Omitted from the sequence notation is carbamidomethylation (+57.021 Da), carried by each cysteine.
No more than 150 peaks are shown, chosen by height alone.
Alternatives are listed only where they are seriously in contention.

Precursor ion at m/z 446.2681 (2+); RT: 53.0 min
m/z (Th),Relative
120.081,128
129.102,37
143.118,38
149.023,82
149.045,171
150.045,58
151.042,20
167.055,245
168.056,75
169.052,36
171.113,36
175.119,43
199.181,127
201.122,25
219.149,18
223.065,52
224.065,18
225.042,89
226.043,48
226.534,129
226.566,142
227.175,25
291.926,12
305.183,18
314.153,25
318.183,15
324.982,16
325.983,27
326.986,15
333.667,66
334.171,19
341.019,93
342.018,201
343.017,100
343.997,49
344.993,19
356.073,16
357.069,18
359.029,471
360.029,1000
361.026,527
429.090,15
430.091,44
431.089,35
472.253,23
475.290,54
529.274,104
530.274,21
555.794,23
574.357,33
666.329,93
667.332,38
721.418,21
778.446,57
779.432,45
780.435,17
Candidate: LGFVGLSAK (0.90)
Formula: C42H70N10O11
Mass error: -1.0 ppm
Cleavages seen: 5 of 8
Order taken from the database: G5-L6, S7-K9
Matched peaks:
y3 +SAK 305.183
y5 +GL 475.290
y6 +V 574.357
y7 +F 721.418
y8 +G 778.446
b2 +LG 171.113
b3 +F 318.183
y1-H2O 129.102
y2-NH3 201.122
a2 143.118
immonium F 120.081

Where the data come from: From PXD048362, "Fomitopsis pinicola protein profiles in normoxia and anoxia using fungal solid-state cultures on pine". Material from Fomitopsis pinicola was analysed. Digest: trypsin. MS instrument: Orbitrap Exploris 480.